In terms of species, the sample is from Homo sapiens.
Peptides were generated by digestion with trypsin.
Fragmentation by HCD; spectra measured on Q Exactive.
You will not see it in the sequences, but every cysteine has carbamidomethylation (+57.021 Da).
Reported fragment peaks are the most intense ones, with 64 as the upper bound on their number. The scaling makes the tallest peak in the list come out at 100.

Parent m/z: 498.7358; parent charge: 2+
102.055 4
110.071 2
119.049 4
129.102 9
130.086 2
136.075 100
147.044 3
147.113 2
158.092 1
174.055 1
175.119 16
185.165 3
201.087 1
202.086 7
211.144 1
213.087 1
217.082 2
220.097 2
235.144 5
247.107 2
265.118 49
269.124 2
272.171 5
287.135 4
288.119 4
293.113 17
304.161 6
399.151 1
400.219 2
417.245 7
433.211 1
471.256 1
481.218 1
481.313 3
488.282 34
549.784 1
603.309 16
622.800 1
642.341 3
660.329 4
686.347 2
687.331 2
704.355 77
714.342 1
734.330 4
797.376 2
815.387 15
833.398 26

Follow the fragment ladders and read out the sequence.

Since the precursor at m/z 498.7358 has charge 2+, its neutral mass is 995.457 Da.

y series (read from the C-terminus; start 19.018, water plus a proton):
y1 175.119: +156.101 = R
y2 304.161: +129.042 = tentatively E
y3 417.245: +113.084 = L/I
y4 488.282: +71.037 = A
y5 603.309: +115.027 = D
y6 704.355: +101.046 = T
y7 833.398: +129.043 = E
Remainder from the last y ion to MH+: 163.07 = Y

These singly charged ions give only part of the sequence: YETDAL<gap 129.042>R. Leu and Ile weigh the same, so both are written L.

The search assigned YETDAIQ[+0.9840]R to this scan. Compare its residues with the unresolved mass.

129.042 Da is Q[+0.9840], whose residues add up to 129.043.
Its calculated mass is 995.456 Da, and the precursor gives 995.457.

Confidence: 99%
Peak assignments:
102.06 → immonium E
136.08 → immonium Y
158.09 → y1-NH3
175.12 → y1
217.08 → int TD
265.12 → a2
287.14 → y2-NH3
288.12 → int TDA
293.11 → b2
304.16 → y2
400.22 → y3-NH3
417.25 → y3
471.26 → y4-NH3
488.28 → y4
603.31 → y5
686.35 → y6-H2O
687.33 → y6-NH3
704.36 → y6
815.39 → y7-H2O
833.40 → y7